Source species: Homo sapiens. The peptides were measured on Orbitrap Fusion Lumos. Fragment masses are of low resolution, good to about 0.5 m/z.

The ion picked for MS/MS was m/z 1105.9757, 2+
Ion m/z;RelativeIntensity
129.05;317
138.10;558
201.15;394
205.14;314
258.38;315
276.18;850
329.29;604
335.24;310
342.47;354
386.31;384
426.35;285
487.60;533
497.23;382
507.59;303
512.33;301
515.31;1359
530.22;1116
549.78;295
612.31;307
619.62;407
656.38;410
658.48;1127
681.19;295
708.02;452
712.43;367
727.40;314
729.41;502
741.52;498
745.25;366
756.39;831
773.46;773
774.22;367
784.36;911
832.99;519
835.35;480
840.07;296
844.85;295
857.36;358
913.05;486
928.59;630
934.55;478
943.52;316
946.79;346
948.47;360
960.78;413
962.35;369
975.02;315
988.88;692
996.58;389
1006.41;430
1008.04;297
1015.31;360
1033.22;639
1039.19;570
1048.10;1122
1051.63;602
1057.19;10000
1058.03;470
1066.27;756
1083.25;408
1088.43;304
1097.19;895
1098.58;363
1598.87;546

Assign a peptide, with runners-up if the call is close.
{"KAEGEPGDEGQLEDKGS(+79.97)QEK": "high, 99%"}

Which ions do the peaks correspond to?
129.05,y1-H2O+
276.18,y2+
329.29,b3+
497.23,b5-H2O+
515.31,b5+
530.22,y5-H3PO4+
612.31,b6+
658.48,y6-H3PO4+
756.39,y6+
773.46,y7-H3PO4+
784.36,b8+
1006.41,y18++
1057.19,parent-H3PO4++
1097.19,parent-H2O++
1098.58,b11+
1598.87,y15-H3PO4+